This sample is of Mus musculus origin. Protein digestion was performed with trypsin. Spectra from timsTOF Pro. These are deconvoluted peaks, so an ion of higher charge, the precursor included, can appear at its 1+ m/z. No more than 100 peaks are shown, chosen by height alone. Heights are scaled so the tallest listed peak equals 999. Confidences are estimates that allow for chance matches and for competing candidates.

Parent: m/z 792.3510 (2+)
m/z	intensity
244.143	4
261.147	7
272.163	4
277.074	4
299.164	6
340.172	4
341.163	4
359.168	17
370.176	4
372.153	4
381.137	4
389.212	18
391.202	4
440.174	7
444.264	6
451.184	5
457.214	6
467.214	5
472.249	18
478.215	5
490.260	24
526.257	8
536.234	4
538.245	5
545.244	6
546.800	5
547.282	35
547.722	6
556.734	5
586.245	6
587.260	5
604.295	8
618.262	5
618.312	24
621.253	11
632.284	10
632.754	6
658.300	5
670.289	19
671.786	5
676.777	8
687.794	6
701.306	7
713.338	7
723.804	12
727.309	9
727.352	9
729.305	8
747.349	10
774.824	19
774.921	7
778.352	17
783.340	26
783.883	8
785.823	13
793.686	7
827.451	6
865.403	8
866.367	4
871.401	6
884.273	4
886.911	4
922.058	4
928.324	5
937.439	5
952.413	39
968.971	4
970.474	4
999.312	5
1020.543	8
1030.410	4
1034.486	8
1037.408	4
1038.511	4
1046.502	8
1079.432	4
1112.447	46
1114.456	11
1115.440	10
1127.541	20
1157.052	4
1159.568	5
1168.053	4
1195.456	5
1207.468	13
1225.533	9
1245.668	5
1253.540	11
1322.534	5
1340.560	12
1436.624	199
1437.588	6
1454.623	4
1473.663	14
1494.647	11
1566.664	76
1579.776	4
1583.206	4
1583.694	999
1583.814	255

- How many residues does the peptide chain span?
  Number of residues: 15.

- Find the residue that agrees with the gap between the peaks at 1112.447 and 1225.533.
  gap=113.086; residue=leucine or isoleucine (L/I); residue mass=113.084

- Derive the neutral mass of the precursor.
  Evaluating 2 × (m/z − 1.00728) gives 1582.687 Da.

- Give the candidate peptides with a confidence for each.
  FPNLC[Carbamidomethyl]SSC[Carbamidomethyl]AGTGANK
Assignment confidence: 99%
Other contenders: none in contention

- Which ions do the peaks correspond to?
  341.163	b3-H2O
359.168	b3
389.212	y4
472.249	b4
490.260	y5
547.282	y6
547.722	y11-H2O++
556.734	y11++
618.312	y7
632.284	b5
670.289	y13++
701.306	b6-H2O
778.352	y8
783.340	parent-H2O++
952.413	y10
1037.408	b9
1112.447	y11
1225.533	y12
1322.534	y13-NH3
1436.624	y14
1437.588	b14
1583.694	parent

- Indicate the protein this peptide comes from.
  Lactotransferrin (Ltf, P08071), residues 184 to 198.

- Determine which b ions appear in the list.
  b3, b4, b5, b9 and b14.

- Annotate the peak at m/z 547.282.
  The peak at m/z 547.282 belongs to y6, i.e. the last 6 residues (GTGANK), charge 1+.